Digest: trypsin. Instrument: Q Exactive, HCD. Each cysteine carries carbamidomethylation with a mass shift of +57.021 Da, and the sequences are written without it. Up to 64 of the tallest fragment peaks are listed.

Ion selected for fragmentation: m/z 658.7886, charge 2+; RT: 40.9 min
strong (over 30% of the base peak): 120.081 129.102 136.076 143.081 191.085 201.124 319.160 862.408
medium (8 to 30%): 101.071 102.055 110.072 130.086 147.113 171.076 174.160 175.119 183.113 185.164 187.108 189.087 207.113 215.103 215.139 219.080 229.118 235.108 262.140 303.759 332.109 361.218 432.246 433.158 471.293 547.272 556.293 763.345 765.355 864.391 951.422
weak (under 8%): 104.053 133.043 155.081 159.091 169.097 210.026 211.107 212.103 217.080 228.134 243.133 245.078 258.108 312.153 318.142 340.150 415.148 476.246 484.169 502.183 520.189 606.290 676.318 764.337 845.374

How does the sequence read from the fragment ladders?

The precursor appears at m/z 658.7886 with charge 2+; its neutral mass is 1315.563 Da.

The y-ion series, read from the C-terminus, with a start of 19.018 (water plus a proton):
y1 147.113: +128.095 = K
y2 262.140: +115.027 = D
y3 319.160: +57.020 = G
y4 432.246: +113.086 = L/I
y5 547.272: +115.026 = D
y6 676.318: +129.046 = E
y7 763.345: +87.027 = S
y8 864.391: +101.046 = T
y9 951.422: +87.031 = S
Last y ion to whole peptide (MH+): 365.15 = an unread stretch

From these steps alone: {365.15}STSEDLGDK. L is written for L/I.

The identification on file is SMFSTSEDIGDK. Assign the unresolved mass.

- SMF: calculated 365.141, observed 365.15
The whole peptide comes to 1315.560 Da, against 1315.563 measured.

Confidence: high, 99%
Fragment matches: F immonium = 120.08, a2 = 191.09, y1-18 = 129.10, y3 = 319.16, y4 = 432.25, y1 = 147.11, b2 = 219.08, int SED = 332.11, y5 = 547.27, y1-17 = 130.09, y9 = 951.42, y8 = 864.39, y2 = 262.14, y7 = 763.35, E immonium = 102.06, int TSED = 433.16, y6 = 676.32, M immonium = 104.05